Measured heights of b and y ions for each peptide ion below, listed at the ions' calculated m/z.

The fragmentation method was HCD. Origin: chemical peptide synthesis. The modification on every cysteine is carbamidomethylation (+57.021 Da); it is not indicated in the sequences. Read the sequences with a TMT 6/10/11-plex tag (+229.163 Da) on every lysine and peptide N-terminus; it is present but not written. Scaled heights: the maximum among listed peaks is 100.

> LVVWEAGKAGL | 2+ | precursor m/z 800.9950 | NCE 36
- (343.25,91) "b1"
- (442.32,100) "b2"
- (541.39,75) "b3"
- (617.42,9) "y4"
- (671.42,42) "b8²⁺"
- (674.44,30) "y5"
- (706.94,25) "b9²⁺"
- (727.47,20) "b4"
- (735.45,13) "b10²⁺"
- (745.48,43) "y6"
- (856.51,36) "b5"
- (874.52,29) "y7"
- (927.55,11) "b6"
- (984.57,5) "b7"
- (1060.60,48) "y8"
- (1159.67,33) "y9"
- (1258.74,22) "y10"

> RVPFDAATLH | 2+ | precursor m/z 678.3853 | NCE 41
- (156.08,100) "y1"
- (269.16,9) "y2"
- (370.21,1) "y3"
- (386.27,14) "b1"
- (422.75,29) "b5²⁺"
- (441.25,1) "y4"
- (458.27,9) "b6²⁺"
- (485.34,3) "b2"
- (493.78,8) "b7²⁺"
- (512.28,1) "y5"
- (544.31,3) "b8²⁺"
- (729.46,2) "b4"
- (844.49,22) "b5"
- (915.52,3) "b6"
- (986.56,2) "b7"
- (1087.61,3) "b8"

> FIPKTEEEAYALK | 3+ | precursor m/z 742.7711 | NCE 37
- (376.28,41) "y1"
- (377.24,65) "b1"
- (472.82,9) "b4²⁺"
- (489.36,28) "y2"
- (490.32,54) "b2"
- (523.34,6) "b5²⁺"
- (560.40,30) "y3"
- (587.38,2) "b3"
- (587.87,15) "b6²⁺"
- (652.39,19) "b7²⁺"
- (716.91,35) "b8²⁺"
- (723.46,24) "y4"
- (752.43,33) "b9²⁺"
- (794.50,17) "y5"
- (820.47,9) "y10²⁺"
- (833.96,30) "b10²⁺"
- (869.00,87) "y11²⁺"
- (869.48,100) "b11²⁺"
- (923.54,11) "y6"
- (925.54,19) "y12²⁺"
- (926.02,26) "b12²⁺"
- (1052.58,11) "y7"
- (1181.63,6) "y8"
- (1282.67,9) "y9"
- (1432.81,2) "b8"
- (1503.85,2) "b9"
- (1737.95,4) "b11"